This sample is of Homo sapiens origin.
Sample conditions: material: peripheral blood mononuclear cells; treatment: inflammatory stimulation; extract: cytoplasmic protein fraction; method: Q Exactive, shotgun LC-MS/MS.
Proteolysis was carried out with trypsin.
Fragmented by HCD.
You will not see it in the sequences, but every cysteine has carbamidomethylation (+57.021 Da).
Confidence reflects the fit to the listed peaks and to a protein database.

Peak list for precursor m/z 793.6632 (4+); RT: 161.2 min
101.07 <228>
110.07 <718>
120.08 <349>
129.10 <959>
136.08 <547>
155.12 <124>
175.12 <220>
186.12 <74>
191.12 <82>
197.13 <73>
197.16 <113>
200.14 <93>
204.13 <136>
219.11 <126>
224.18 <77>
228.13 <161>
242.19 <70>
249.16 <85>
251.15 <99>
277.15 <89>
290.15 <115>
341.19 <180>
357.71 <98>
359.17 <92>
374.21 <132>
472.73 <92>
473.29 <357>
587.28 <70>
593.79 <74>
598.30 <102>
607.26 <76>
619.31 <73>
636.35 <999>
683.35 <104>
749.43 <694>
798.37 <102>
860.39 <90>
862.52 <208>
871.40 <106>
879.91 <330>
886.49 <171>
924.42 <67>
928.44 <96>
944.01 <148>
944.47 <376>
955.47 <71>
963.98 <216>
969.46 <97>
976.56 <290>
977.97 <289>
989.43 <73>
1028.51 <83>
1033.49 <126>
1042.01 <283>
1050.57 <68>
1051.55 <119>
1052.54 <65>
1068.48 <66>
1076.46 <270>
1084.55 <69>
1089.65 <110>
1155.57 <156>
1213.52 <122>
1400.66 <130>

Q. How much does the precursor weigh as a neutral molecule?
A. It comes to 3170.624 Da, via (m/z − 1.00728) × 4.

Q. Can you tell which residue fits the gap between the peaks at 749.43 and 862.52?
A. The gap equals 113.09 and corresponds to leucine or isoleucine (L/I), which has a residue mass of 113.08.

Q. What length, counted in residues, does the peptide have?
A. The peptide has 26 residues.

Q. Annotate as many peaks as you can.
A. y1 175.12, y3 374.21, y4 473.29, y5 636.35, y6 749.43, y7 862.52, y8 976.56, y9 1089.65, y15^2 886.49, y16^2 944.01, y18^2 1050.57, b6^3 277.15, b7 944.47, b7^2 472.73, b9^2 593.79, b11 1400.66, b14^2 879.91, b15^2 928.44, b16^2 977.97, b17^2 1042.01, b19^2 1155.57, b14-NH3^2 871.40, b16-NH3^2 969.46, b17-NH3^2 1033.49, internal-PV 197.13, internal-VQ-CO 200.14, internal-VQ 228.13, internal-DSR 359.17, Imm-Q 101.07, Imm-F 120.08, Imm-Y 136.08

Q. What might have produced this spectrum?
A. RKFFYSDQNVDSRDPVQLNLLYVQAR
Certainty: secure, 99%

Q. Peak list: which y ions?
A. y1, y3, y4, y5, y6, y7, y8, y9, y15, y16 and y18.

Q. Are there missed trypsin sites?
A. 3 missed, following R1, K2 and R13.

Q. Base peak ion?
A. m/z 636.35: y5, the last 5 residues (YVQAR), charge 1+.